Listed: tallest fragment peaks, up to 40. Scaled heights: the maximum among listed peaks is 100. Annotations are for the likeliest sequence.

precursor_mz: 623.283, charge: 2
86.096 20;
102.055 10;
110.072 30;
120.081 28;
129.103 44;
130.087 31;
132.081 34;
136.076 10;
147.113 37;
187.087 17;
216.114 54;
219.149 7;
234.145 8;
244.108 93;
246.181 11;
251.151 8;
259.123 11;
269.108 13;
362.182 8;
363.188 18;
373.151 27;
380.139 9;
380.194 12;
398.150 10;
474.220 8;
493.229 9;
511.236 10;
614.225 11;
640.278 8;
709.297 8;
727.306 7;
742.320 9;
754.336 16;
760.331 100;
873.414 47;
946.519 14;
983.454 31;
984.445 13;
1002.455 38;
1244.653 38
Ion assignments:
147.113	y1
363.188	y3
760.331	y6
873.414	y7
1002.455	y8
244.108	b2
373.151	b3
754.336	b6
129.103	y1-H2O
130.087	y1-NH3
474.220	y4-H2O
742.320	y6-H2O
984.445	y8-H2O
216.114	a2
251.151	int IH
269.108	int HM
362.182	int EIH-H2O
380.139	int HME-H2O
380.194	int EIH
398.150	int HME
511.236	int EIHM
86.096	imm. L/I
102.055	imm. E
110.072	imm. H
Top candidate: GWEIHMESEK
Match probability: 99%
Other possibilities: nothing close
PTMs: none
Formula: C54H80N14O18S
Theoretical neutral mass: 1244.5496 Da
Matched intensity: 72%
Bonds covered: 6 of 9
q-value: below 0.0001
Precursor neutral mass: 1244.551 Da
Residues the ladder does not order: G1-W2, H5-M6, S8-E9

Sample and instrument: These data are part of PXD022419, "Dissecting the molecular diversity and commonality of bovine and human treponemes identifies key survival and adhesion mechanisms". The proteins were cleaved with trypsin. Note that the instrument was Q Exactive.